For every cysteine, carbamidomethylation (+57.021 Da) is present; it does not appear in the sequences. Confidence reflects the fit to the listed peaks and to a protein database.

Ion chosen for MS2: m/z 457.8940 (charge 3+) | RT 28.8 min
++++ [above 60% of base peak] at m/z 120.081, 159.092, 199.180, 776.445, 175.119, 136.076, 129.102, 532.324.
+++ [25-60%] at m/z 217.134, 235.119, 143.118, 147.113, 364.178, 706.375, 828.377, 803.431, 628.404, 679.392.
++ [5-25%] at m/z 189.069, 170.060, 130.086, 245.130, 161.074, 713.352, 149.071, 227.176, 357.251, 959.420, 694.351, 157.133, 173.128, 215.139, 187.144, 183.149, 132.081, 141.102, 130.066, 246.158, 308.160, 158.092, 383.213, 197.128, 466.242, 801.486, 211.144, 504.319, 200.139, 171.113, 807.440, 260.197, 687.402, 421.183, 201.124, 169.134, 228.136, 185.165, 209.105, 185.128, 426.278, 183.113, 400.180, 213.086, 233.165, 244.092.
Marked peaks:
159.092,immonium W
199.180,a2
175.119,y1
828.377,y7
713.352,y6
227.176,b2
959.420,y8
246.158,y2
158.092,y1-NH3
383.213,y3
Sequence: IIWMDCGIHAR
Assignment confidence: high
PTMs: only the fixed ones; Molecular formula: C60H94N18O15S2; Cleavages seen: 7 of 10; Protein: Carboxypeptidase O (CPO, A0A8V1A6R8); Measured neutral mass: 1370.660 Da; Stretches of unproven order: C6-I8

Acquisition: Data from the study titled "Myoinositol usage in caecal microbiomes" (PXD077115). Material from Gallus gallus was analysed. The study asks how gut bacteria of laying hens use myo-inositol, using anaerobic enrichment cultures from ileal and caecal digesta of three hens grown in minimal medium without myo-inositol, with unlabelled myo-inositol or with 13C-labelled myo-inositol. Cultures were sampled over a 36 h time course for metaproteomics with protein stable-isotope probing and 13C-NMR metabolomics. The sample: material: enrichment culture cell pellet from caecal digesta; treatment: 13C-labelled myo-inositol, 1 mM; dose: 1 mM; time: 8 hour incubation; medium: anaerobic minimal medium, 39 °C. Enzyme: trypsin. Fragmentation was carried out by HCD, with Q Exactive HF as the instrument.